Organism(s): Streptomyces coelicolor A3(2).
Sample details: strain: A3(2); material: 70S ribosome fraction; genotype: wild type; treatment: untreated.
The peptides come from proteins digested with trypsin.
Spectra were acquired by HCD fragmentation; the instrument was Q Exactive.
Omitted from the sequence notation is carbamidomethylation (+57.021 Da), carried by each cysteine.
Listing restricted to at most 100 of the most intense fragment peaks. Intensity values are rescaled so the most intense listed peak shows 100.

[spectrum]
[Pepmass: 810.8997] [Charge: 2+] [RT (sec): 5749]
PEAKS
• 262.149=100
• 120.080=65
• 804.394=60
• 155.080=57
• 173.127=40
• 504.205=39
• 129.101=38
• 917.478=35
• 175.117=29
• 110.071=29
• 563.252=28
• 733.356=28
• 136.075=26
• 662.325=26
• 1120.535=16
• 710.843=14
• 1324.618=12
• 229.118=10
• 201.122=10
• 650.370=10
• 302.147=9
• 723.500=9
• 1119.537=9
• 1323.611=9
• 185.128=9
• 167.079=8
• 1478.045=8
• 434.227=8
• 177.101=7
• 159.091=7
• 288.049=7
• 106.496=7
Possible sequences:
1. SIPGFSDLAAVWDSR (secure)
Mass error: -5.9 ppm
Intensity explained: 77%
Backbone bonds with an ion: 10 of 14
Organism: Streptomyces coelicolor
Fragment matches: immonium F 120.080 | int(PG) 155.080 | immonium W 159.091 | a2 173.127 | y1 175.117 | int(LA) 185.128 | b2 201.122 | int(DL) 229.118 | y2 262.149 | int(PGF) 302.147 | int(PGFSD) 504.205 | y4 563.252 | y5 662.325 | y13^2 710.843 | y6 733.356 | y7 804.394 | y8 917.478 | y10 1119.537 | y12 1323.611 | y12 13C 1324.618